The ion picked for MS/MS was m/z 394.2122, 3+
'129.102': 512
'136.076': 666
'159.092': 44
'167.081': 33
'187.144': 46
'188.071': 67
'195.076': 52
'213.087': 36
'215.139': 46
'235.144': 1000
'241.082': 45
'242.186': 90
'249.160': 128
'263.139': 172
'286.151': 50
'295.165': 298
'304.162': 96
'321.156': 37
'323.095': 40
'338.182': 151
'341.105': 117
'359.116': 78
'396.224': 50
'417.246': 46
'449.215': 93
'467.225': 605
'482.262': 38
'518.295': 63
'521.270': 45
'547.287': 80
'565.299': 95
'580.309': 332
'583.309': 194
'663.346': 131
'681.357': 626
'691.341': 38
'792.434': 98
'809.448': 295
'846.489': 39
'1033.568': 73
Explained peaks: 338.18 is y2 +RY, 467.23 is y3 +E, 580.31 is y4 +L, 681.36 is y5 +T, 809.45 is y6 +K, 321.16 is y2-17, 449.22 is y3-18, 663.35 is y5-18, 396.22 is y6-18^2+, 1033.57 is y8-18, 241.08 is b2-18, 482.26 is b4-18, 583.31 is b5-18, 187.14 is internal TL-28, 215.14 is internal TL, 242.19 is internal IK, 286.15 is internal ER, 136.08 is Imm-Y
Assignment: EEIKTLERY
Assignment confidence: 0.99
Other contenders: none
PTMs: none
Theoretical neutral mass: 1179.6136 Da
Matched intensity: 53%
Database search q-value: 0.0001
From protein: Terminal nucleotidyltransferase 5C (TENT5C, Q5VWP2)
Taxon: Homo sapiens
Residues the ladder does not order: E1-I3, R8-Y9

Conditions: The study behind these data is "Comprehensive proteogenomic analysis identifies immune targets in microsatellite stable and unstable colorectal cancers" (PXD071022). Species: Homo sapiens. Conditions of this sample: material: primary tumor tissue (sigmoid colon); clinical group: colon adenocarcinoma; extract: HLA class I peptides (W6/32 immunoprecipitation). The peptides under study were measured in the absence of a protease digestion step. MS/MS acquired on Orbitrap Ascend.